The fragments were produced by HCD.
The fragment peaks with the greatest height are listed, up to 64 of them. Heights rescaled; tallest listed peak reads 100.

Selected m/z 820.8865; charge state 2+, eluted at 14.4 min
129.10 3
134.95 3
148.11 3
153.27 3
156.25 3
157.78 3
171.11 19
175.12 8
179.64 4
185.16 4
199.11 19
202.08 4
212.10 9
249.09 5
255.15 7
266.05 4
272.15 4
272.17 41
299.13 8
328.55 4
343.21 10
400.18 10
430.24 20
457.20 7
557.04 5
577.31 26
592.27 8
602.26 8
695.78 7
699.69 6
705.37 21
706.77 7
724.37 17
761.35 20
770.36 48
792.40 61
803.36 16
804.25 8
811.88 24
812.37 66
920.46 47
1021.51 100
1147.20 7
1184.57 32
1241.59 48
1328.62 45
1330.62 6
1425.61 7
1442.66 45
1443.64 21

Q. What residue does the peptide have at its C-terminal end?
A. Arginine [R].

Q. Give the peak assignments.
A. 171.11 (a2) | 175.12 (y1) | 199.11 (b2) | 202.08 (internal-NS) | 212.10 (internal-PN) | 255.15 (y2-NH3) | 272.17 (y2) | 299.13 (internal-PNS) | 343.21 (y3) | 400.18 (b4) | 430.24 (y4) | 457.20 (b5) | 577.31 (y5) | 602.26 (b6-H2O) | 705.37 (y6) | 761.35 (y14-H2O^2+) | 770.36 (y14^2+) | 792.40 (y7) | 811.88 (parent-H2O^2+) | 812.37 (parent-NH3^2+) | 920.46 (y8) | 1021.51 (y9) | 1184.57 (y10) | 1241.59 (y11) | 1328.62 (y12) | 1442.66 (y13)

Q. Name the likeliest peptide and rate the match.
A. TPNSGYTQSQFSAPR, probability 99%

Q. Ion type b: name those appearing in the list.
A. b2, b4 and b5.

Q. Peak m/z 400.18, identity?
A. m/z 400.18 is identified as b4, representing the first 4 residues (TPNS), charge 1+.